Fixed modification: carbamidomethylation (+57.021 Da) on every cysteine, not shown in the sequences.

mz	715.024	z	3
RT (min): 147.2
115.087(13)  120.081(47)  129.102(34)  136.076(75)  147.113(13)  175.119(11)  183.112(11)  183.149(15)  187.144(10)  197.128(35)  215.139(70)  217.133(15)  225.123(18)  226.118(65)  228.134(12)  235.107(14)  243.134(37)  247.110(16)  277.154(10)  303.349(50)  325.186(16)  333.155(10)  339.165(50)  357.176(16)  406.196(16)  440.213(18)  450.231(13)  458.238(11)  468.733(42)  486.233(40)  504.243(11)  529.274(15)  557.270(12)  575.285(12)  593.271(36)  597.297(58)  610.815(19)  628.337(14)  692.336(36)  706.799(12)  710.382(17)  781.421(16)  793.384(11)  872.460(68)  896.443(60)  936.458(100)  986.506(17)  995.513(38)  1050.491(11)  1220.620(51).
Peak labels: y1 +K = 147.113, y5 = 593.271, y6 +V = 692.336, y8 +PF = 936.458, y8^2+ = 468.733, y9 +N = 1050.491, b2 +EL = 243.134, b3 +N = 357.176, b4 +F = 504.243, b5 +A = 575.285, y1-H2O = 129.102, y5-CH4SO = 529.274, y6-CH4SO = 628.337, y8-CH4SO = 872.460, y9-CH4SO = 986.506, b2-H2O = 225.123, b3-H2O = 339.165, b4-H2O = 486.233, b5-H2O = 557.270, a2 = 215.139, internal-LN = 228.134, internal-AY = 235.107, internal-VM[+15.9949] = 247.110, internal-YL = 277.154, internal-INP = 325.186, internal-NFA = 333.155, internal-YLE = 406.196, internal-NPFV = 458.238, immonium F = 120.081, immonium Y = 136.076
Top candidate: ELNFAYLEINPFVM[+15.9949]QGNK (0.99)
PTMs: oxidation on M14; Monoisotopic mass: 2142.0456 Da; Order not fixed by the main ion series: E1-L2, Y6-I9, P11-F12, M14-N17

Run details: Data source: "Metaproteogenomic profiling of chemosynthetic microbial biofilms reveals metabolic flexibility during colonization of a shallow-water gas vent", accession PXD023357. The sample: organism: microbial mat metagenome (Epsilon- and Gammaproteobacteria); material: filamentous microbial biofilm; setting: shallow-water marine gas vent, about 3 m depth; extract: total protein, Laemmli buffer and urea, in-gel trypsin digest; method: label-free nanoLC-MS/MS, C18, Q Exactive HF, data-dependent acquisition. The peptides result from digestion with trypsin.